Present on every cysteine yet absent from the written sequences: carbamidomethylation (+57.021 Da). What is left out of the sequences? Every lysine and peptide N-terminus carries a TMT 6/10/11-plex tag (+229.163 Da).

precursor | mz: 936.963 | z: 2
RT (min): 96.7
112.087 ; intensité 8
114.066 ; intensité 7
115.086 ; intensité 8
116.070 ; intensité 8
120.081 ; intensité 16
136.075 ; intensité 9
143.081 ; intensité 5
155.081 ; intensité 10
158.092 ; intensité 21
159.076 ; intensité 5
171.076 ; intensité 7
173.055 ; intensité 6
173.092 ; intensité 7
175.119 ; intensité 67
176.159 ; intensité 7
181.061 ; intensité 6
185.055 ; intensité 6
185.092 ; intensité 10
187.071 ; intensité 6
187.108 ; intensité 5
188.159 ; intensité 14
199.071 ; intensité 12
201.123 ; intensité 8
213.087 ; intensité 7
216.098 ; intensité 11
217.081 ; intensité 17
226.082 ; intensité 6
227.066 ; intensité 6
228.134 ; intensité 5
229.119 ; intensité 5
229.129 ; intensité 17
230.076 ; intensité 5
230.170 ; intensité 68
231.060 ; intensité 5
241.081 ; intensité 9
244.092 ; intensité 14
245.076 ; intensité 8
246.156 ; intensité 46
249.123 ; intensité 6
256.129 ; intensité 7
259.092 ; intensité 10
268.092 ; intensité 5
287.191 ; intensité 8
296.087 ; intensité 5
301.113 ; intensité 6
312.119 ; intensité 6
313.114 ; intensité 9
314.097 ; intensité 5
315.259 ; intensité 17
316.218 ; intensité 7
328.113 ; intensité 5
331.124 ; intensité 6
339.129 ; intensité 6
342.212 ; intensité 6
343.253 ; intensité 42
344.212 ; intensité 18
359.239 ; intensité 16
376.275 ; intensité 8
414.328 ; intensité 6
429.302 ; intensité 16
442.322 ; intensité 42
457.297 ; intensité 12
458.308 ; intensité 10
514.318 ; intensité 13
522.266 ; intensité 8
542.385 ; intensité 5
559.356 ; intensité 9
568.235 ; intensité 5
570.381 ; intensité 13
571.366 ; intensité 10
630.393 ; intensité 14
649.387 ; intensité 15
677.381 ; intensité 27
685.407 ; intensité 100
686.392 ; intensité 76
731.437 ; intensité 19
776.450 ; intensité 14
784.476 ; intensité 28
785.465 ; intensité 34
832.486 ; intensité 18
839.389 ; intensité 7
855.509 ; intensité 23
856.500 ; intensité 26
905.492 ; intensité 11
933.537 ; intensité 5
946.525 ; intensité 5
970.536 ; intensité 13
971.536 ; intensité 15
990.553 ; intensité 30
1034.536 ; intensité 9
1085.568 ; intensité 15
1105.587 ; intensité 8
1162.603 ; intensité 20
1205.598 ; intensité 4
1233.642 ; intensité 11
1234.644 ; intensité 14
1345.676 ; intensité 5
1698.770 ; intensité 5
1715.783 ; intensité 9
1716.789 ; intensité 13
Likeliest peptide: GGLGYVEETSEFEAR
Chance of being right: 0.99
Lower-ranked matches: nothing close
Explained intensity: 30%
Backbone bonds with an ion: 11 of 14
From protein: Tyrosine-protein kinase BAZ1B (BAZ1B, Q9UIG0)
Position in protein: 1069-1083
Taxon: Homo sapiens
Measured neutral mass: 1871.911 Da
Order not fixed by the main ion series: T9-E11, F12-E13
Interpreted peaks:
* 230.170 = tag ion
* 175.119 = y1
* 246.156 = y2
* 677.381 = b5
* 158.092 = y1-NH3
* 344.212 = b2
* 229.129 = y2-NH3
* 120.081 = immonium F
* 429.302 = a3
* 649.387 = a5
* 776.450 = b6
* 514.318 = b4
* 457.297 = b3
* 905.492 = b7
* 136.075 = immonium Y
* 1034.536 = b8
* 522.266 = y4
* 112.087 = immonium R-NH3
* 287.191 = b1
* 839.389 = y7
* 316.218 = a2
* 228.134 = int. GLG

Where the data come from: The sample was obtained from Homo sapiens. The sample: strain: KKU-100; material: biliary tract cancer cells; extract: whole proteome. The peptides come from proteins digested with trypsin. Measured on Q Exactive.